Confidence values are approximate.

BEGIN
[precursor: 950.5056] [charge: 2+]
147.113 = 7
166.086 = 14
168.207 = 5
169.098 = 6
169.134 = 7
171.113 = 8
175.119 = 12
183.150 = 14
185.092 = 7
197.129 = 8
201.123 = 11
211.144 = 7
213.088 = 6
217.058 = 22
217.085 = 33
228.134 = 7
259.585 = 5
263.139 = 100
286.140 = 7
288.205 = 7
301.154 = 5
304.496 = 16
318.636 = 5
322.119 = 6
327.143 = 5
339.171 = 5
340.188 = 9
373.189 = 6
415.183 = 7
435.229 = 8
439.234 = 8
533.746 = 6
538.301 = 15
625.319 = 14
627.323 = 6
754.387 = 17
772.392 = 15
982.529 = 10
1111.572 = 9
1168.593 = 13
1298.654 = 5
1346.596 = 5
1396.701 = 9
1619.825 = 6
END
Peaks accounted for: {"y(1)": 166.09, "y(2)": 263.14, "b(2)": 201.12, "b(4)": 439.23, "b(5)": 538.30, "b(6)": 625.32, "b(7)": 772.39, "b(8)^2+": 435.23, "b(9)": 982.53, "b(10)": 1111.57, "b(11)": 1168.59, "b(13)": 1396.70, "b(7)-18": 754.39, "b(15)-18": 1619.83, "int(GL)": 171.11, "int(PL-28)": 183.15, "int(PL)": 211.14, "int(GLD)": 286.14, "int(PLE)": 340.19, "int(EGLD)": 415.18}
Assignment: ISTHVSFPLEGLDLQPF - fairly high
Mods: none
Chemical formula: C89H134N20O26
Mass error: +9.9 ppm
Backbone bonds with an ion: 12 of 16
Source protein: Ubiquitin carboxyl-terminal hydrolase 33 (USP33, Q8TEY7)
Order not fixed by the main ion series: I1-S2, T3-H4, L12-D13, L14-Q15

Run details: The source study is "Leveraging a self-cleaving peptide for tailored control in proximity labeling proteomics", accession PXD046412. This sample is of Homo sapiens origin. The peptides come from proteins digested with trypsin. Recorded on Q Exactive HF. Peaks come from MaxQuant's processed lists, in which most multiply charged fragments are given as 1+.